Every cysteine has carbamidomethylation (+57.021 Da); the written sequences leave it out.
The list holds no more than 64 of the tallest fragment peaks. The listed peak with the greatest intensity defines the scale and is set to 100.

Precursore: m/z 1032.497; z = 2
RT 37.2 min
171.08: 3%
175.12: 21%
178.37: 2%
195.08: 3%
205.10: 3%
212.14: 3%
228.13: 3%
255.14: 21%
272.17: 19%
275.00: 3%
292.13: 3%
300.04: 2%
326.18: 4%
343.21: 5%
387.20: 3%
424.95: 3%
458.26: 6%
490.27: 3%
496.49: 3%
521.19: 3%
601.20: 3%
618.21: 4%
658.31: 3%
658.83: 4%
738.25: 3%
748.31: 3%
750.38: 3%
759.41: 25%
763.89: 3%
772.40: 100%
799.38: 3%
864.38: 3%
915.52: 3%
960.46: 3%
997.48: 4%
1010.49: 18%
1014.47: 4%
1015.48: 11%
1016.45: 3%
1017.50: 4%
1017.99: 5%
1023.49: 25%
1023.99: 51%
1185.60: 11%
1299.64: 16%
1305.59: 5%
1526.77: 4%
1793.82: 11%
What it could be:
#1 SGFNDNLNGTERPATFAPR [99%]
Theoretical neutral mass: 2062.9821 Da; Intensity explained: 76%; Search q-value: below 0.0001; Source protein: Uncharacterized protein (PTTT1_LOCUS52371, A0A8J9X8J5); Position in protein: 69-87; Order taken from the database: S1-G2, N4-D5, N6-L7, N8-E11, P13-T15
Peak assignments:
171.08: 3% (?)
175.12: 21% (y1)
178.37: 2% (?)
195.08: 3% (?)
205.10: 3% (internal GF)
212.14: 3% (?)
228.13: 3% (internal NL)
255.14: 21% (y2-NH3)
272.17: 19% (y2)
275.00: 3% (?)
292.13: 3% (b3)
300.04: 2% (?)
326.18: 4% (y3-NH3)
343.21: 5% (y3)
387.20: 3% (?)
424.95: 3% (?)
458.26: 6% (?)
490.27: 3% (y4)
496.49: 3% (?)
521.19: 3% (b5)
601.20: 3% (?)
618.21: 4% (b6-NH3)
658.31: 3% (?)
658.83: 4% (y12^2)
738.25: 3% (?)
748.31: 3% (b7)
750.38: 3% (?)
759.41: 25% (y7)
763.89: 3% (y14-NH3^2)
772.40: 100% (y14^2)
799.38: 3% (?)
864.38: 3% (?)
915.52: 3% (y8)
960.46: 3% (y17^2)
997.48: 4% (?)
1010.49: 18% (?)
1014.47: 4% (?)
1015.48: 11% (?)
1016.45: 3% (?)
1017.50: 4% (?)
1017.99: 5% (?)
1023.49: 25% (precursor-H2O^2)
1023.99: 51% (precursor-NH3^2)
1185.60: 11% (y11-NH3)
1299.64: 16% (y12-NH3)
1305.59: 5% (b12)
1526.77: 4% (y14-NH3)
1793.82: 11% (?)

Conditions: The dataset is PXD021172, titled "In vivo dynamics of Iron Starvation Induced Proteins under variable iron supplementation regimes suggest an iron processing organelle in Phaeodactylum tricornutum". The sample was sourced from Phaeodactylum tricornutum. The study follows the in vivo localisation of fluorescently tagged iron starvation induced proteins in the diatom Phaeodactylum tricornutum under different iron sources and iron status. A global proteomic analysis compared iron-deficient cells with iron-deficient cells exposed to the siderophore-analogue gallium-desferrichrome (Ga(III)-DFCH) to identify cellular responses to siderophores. Sample conditions: material: cells. Proteins were cut into peptides with trypsin. For these measurements the instrument was Q Exactive Plus.